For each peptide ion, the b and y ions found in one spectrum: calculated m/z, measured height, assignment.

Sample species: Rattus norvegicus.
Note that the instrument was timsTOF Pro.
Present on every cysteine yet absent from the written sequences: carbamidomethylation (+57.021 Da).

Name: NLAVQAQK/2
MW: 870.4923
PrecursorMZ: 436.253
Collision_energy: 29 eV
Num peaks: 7
228.1343 11 b2
299.1714 36 b3
346.2085 49 y3
474.2671 37 y4
573.3355 91 y5
644.3726 100 y6
757.4567 19 y7

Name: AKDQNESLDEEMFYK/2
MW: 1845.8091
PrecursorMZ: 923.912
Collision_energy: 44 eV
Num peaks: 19
310.1761 100 y2
443.2249 78 b4
457.2445 75 y3
557.2678 48 b5
588.2850 42 y4
686.3104 47 b6
717.3276 63 y5
773.3424 49 b7
846.3702 11 y6
886.4265 32 b8
961.3972 68 y7
1001.4534 42 b9
1074.4812 67 y8
1130.4960 52 b10
1161.5133 61 y9
1290.5558 55 y10
1390.5791 37 b12
1404.5988 59 y11
1537.6475 65 b13

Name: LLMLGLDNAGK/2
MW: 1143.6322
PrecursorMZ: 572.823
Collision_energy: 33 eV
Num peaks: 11
227.1754 66 b2
275.1714 100 y3
358.2159 95 b3
389.2143 53 y4
617.3253 45 y6
641.4055 39 b6
674.3468 86 y7
756.4324 61 b7
787.4308 58 y8
918.4713 8 y9
1031.5554 34 y10

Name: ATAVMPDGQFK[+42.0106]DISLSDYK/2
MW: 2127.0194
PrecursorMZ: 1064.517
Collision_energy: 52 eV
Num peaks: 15
310.1761 62 y2
343.1976 100 b4
425.2031 38 y3
474.2381 87 b5
512.2351 55 y4
625.3192 44 y5
712.3512 61 y6
743.3392 25 b8
825.4352 51 y7
871.3978 32 b9
940.4622 49 y8
1110.5677 18 y9
1188.5718 54 b11
1257.6361 88 y10
1654.7959 27 y14

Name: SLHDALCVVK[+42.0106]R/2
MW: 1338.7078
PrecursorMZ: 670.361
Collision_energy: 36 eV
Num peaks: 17
338.1823 43 b3
345.2245 18 y2
444.2929 22 y3
453.2092 59 b4
524.2463 49 b5
543.3613 24 y4
637.3304 38 b6
703.3920 63 y5
797.3610 15 b7
816.4760 68 y6
887.5131 81 y7
896.4294 12 b8
995.4979 7 b9
1002.5401 100 y8
1139.5990 13 y9
1165.6034 2 b10
1252.6831 2 y10

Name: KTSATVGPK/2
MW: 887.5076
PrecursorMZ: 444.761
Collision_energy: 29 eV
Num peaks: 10
244.1656 15 y2
301.1870 40 y3
400.2554 10 y4
501.3031 6 y5
572.3402 12 y6
588.3351 19 b6
645.3566 12 b7
659.3723 40 y7
742.4094 21 b8
760.4199 100 y8

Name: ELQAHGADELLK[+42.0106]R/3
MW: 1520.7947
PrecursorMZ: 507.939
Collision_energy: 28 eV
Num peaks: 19
345.2245 20 y2
354.1772 25 b7++
371.1925 15 b3
458.3085 100 y3
540.7935 51 y9++
571.3926 41 y4
576.3120 42 y10++
579.2885 17 b5
640.3413 30 y11++
696.8834 24 y12++
700.4352 20 y5
707.3471 17 b7
815.4622 44 y6
822.3741 15 b8
886.4993 22 y7
943.5208 30 y8
951.4166 19 b9
1064.5007 19 b10
1151.6167 14 y10

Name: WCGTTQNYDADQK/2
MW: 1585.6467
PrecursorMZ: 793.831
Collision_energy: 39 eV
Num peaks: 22
275.1714 31 y2
347.1172 100 b2
390.1983 48 y3
404.1387 79 b3
461.2354 63 y4
505.1864 24 b4
576.2624 37 y5
606.2341 30 b5
734.2927 49 b6
739.3257 21 y6
848.3356 30 b7
853.3687 50 y7
981.4272 5 y8
1011.3989 43 b8
1082.4749 25 y9
1126.4258 10 b9
1183.5226 10 y10
1197.4629 32 b10
1240.5441 72 y11
1312.4899 18 b11
1400.5747 20 y12
1440.5485 13 b12

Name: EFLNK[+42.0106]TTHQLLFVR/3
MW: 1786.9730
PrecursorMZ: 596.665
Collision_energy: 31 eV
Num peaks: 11
456.7743 59 y7++
507.2982 59 y8++
534.3398 61 y4
557.8220 86 y9++
642.8748 100 y10++
647.4239 35 y5
699.8962 67 y11++
756.4383 54 y12++
775.4825 40 y6
829.9725 86 y13++
1013.5891 26 y8

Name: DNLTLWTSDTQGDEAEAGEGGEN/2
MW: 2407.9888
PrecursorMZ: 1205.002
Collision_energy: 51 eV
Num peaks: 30
230.0771 51 b2
262.1034 11 y2
319.1248 86 y3
343.1612 22 b3
376.1463 89 y4
444.2089 69 b4
505.1889 58 y5
557.2930 51 b5
562.2103 100 y6
633.2474 91 y7
743.3723 78 b6
762.2900 70 y8
833.3271 44 y9
844.4199 78 b7
931.4520 32 b8
962.3698 53 y10
1046.4789 31 b9
1077.3967 24 y11
1134.4182 30 y12
1147.5266 18 b10
1262.4767 17 y13
1275.5852 21 b11
1332.6067 47 b12
1363.5244 25 y14
1447.6335 13 b13
1478.5514 24 y15
1565.5834 14 y16
1576.6761 20 b14
1647.7133 30 b15
1666.6311 22 y17

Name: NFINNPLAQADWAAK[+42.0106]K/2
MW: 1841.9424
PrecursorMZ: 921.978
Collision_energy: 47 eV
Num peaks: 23
262.1186 100 b2
317.2183 23 y2
375.2027 43 b3
388.2554 30 y3
459.2926 44 y4
489.2456 40 b4
603.2885 74 b5
645.3719 42 y5
700.3413 17 b6
760.3988 21 y6
813.4254 33 b7
831.4359 23 y7
884.4625 23 b8
959.4945 41 y8
1012.5211 15 b9
1030.5316 20 y9
1083.5582 18 b10
1143.6157 36 y10
1240.6685 25 y11
1354.7114 31 y12
1384.6644 18 b12
1468.7543 39 y13
1581.8384 19 y14